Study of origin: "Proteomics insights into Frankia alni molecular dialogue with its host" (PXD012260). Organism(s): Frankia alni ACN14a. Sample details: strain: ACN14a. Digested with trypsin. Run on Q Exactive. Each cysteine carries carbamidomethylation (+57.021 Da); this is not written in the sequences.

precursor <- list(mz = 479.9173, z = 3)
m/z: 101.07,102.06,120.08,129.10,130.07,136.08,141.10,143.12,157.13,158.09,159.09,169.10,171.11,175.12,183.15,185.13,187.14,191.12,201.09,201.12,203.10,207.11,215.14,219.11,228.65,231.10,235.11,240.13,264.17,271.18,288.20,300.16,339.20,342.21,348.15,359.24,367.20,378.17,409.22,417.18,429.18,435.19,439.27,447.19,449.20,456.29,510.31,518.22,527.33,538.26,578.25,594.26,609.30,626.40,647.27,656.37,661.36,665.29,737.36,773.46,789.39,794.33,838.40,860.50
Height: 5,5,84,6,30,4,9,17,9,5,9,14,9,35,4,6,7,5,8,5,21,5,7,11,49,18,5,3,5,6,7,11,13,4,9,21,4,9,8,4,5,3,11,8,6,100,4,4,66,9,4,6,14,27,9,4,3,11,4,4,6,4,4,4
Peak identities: {"175.12": "y1", "288.20": "y2", "359.24": "y3", "456.29": "y4", "228.65": "y4++", "527.33": "y5", "264.17": "y5++", "626.40": "y6", "773.46": "y7", "860.50": "y8", "231.10": "b2", "378.17": "b3", "449.20": "b4", "578.25": "b5", "665.29": "b6", "158.09": "y1-NH3", "271.18": "y2-NH3", "342.21": "y3-NH3", "439.27": "y4-NH3", "510.31": "y5-NH3", "647.27": "b6-H2O", "794.33": "b7-H2O", "203.10": "a2", "141.10": "int. AP-CO", "143.12": "int. VA-CO", "157.13": "int. AI-CO", "169.10": "int. AP", "171.11": "int. VA", "185.13": "int. AI", "191.12": "int. FA-CO", "201.09": "int. AE", "207.11": "int. SF-CO", "219.11": "int. FA", "235.11": "int. SF", "240.13": "int. APA", "339.20": "int. VAPA", "348.15": "int. EFA", "435.19": "int. FAES", "102.06": "immonium E", "120.08": "immonium F"}
Leading candidate: TEFAESFVAPAIR (prob. 99%)
Calculated mass: 1436.7300 Da
Mass error: +0.1 ppm
Cleavages seen: 11 of 12
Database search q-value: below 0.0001
Protein match: Argininosuccinate synthase (argG, Q0RFB2)
Residues: 66-78
Taxon: Frankia alni
Observed mass: 1436.730 Da